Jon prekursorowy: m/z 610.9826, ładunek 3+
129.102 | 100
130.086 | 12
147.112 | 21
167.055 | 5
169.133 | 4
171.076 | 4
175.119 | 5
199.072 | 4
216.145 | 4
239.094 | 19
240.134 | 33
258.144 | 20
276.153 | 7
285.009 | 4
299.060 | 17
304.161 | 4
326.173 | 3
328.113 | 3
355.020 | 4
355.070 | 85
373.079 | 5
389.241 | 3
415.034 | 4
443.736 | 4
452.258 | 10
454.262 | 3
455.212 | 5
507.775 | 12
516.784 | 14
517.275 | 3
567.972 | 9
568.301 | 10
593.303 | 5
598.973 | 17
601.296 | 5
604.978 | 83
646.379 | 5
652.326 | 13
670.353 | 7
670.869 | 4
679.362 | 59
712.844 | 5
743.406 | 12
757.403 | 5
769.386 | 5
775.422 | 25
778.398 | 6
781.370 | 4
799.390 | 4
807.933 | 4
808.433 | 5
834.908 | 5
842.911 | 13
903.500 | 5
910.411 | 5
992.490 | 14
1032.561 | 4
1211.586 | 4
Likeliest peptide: ESEKPVEEKEEKIEK
P(correct): 0.99
Close rivals: -
Modifications: none | Chemical formula: C78H131N19O31 | Monoisotopic mass: 1829.9258 Da | Precursor error: +0.1 ppm | Share of listed intensity explained: 66% | Bond coverage: 12 of 14 | Species: Nasonia vitripennis | Order taken from the database: P5-V6, E11-K12
Ion assignments: 129.102 -> y1-H2O; 604.978 -> precursor-H2O+++; 679.362 -> y11++; 775.422 -> y6; 147.112 -> y1; 258.144 -> y2-H2O; 516.784 -> y8++; 842.911 -> b14++; 652.326 -> b6-H2O; 507.775 -> y8-H2O++; 130.086 -> y1-NH3; 743.406 -> y12++; 568.301 -> y14+++ 13C; 452.258 -> y7++; 567.972 -> y14+++; 276.153 -> y2; 670.353 -> b6; 778.398 -> b13++; 712.844 -> b12-H2O++; 808.433 -> y13++ 13C; 769.386 -> b13-H2O++; 910.411 -> b8-H2O; 455.212 -> int PVEE; 757.403 -> y6-H2O; 646.379 -> y5; 903.500 -> y7; 799.390 -> b7; 807.933 -> y13++; 1032.561 -> y8; 199.072 -> b2-H2O; 781.370 -> b7-H2O; 326.173 -> int PVE; 328.113 -> b3-H2O; 389.241 -> y3

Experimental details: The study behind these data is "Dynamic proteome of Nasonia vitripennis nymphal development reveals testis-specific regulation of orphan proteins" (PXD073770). Sample source (organism): Nasonia vitripennis. Proteolysis was carried out with trypsin. Note that the instrument was Q Exactive HF.